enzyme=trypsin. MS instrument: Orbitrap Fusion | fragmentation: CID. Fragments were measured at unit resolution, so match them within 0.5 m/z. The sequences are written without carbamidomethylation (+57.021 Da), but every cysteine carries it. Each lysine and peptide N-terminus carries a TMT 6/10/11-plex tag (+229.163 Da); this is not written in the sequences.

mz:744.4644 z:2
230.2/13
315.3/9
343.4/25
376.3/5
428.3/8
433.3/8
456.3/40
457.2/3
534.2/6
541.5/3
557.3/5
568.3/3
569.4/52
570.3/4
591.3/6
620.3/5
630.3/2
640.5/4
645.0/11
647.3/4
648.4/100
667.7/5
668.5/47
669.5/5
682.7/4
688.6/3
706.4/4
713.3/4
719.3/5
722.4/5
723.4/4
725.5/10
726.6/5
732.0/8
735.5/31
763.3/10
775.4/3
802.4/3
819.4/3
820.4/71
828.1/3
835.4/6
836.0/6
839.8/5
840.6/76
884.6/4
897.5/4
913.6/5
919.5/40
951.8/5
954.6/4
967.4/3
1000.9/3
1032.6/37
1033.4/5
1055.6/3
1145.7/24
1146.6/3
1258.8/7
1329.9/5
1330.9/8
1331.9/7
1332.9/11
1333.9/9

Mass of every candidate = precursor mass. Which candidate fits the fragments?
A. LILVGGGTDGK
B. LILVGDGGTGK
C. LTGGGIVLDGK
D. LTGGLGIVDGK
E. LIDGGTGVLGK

B

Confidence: 0.99
Fragment ions:
648.4 → y5
840.6 → b6
820.4 → y7
569.4 → b3
668.5 → b4
456.3 → b2
919.5 → y8
1032.6 → y9
735.5 → prec-H2O++
343.4 → b1
1145.7 → y10
763.3 → y6
725.5 → b5
315.3 → a1
433.3 → y2
428.3 → a2
591.3 → y4
534.2 → y3
726.6 → b5 isotope
376.3 → y1
669.5 → b4 isotope
570.3 → b3 isotope
897.5 → b7
640.5 → a4
954.6 → b8
1146.6 → y10 isotope
541.5 → a3
1055.6 → b9
457.2 → b2 isotope
802.4 → y7-H2O
630.3 → y5-H2O